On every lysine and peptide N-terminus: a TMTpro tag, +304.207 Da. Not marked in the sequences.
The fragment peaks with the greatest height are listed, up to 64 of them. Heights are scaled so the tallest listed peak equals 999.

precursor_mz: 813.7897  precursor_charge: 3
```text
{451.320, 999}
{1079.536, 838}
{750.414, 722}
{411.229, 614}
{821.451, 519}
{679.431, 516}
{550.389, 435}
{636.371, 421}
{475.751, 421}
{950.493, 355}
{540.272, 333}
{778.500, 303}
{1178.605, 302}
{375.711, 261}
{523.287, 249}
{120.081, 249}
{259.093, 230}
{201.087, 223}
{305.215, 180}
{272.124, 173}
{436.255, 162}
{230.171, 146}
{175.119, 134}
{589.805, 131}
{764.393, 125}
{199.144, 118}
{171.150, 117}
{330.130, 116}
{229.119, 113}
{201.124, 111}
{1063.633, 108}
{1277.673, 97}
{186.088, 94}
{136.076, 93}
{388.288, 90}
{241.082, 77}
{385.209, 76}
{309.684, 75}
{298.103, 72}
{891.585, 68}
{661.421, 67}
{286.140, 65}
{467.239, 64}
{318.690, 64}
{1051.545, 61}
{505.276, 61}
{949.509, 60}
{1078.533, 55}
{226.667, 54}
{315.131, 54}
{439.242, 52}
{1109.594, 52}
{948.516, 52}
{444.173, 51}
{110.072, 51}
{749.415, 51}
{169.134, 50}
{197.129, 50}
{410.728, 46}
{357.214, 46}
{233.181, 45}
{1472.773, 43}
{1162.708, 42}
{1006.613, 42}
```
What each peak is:
451.32  y1+ +K
550.39  y2+ +V
679.43  y3+ +E
778.50  y4+ +V
891.59  y5+ +L
1006.61  y6+ +D
1063.63  y7+ +G
1162.71  y8+ +V
436.26  b1+ +M
523.29  b2+ +S
636.37  b3+ +I
750.41  b4+ +N
821.45  b5+ +A
950.49  b6+ +E
1079.54  b7+ +E
1178.61  b8+ +V
1277.67  b9+ +V
661.42  y3-H2O+
505.28  b2-H2O+
1051.55  a7+
171.15  VV-CO internal
186.09  NA internal
199.14  VV internal
201.09  AE internal
201.12  SI internal
229.12  EV internal
241.08  EE-H2O internal
259.09  EE internal
272.12  VGD internal
286.14  GDL internal
315.13  NAE internal
330.13  AEE internal
385.21  VGDL internal
444.17  NAEE internal
305.22  whole tag
Possible peptides:
* MSINAEEVVVGDLVEVK	99%
PTMs: only the fixed ones | Theoretical neutral mass: 2438.3588 Da | Precursor mass error: -4.7 ppm | Matched intensity: 70% | Measured neutral mass: 2438.347 Da | Order not shown by the fragments: none

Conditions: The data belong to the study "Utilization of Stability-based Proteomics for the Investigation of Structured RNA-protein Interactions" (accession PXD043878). The specimen is from Homo sapiens. Sample conditions: strain: LNCaP; material: nuclear lysate. The peptides come from proteins digested with trypsin. The measurements used Orbitrap Exploris 480 as the mass spectrometer and HCD for fragmentation.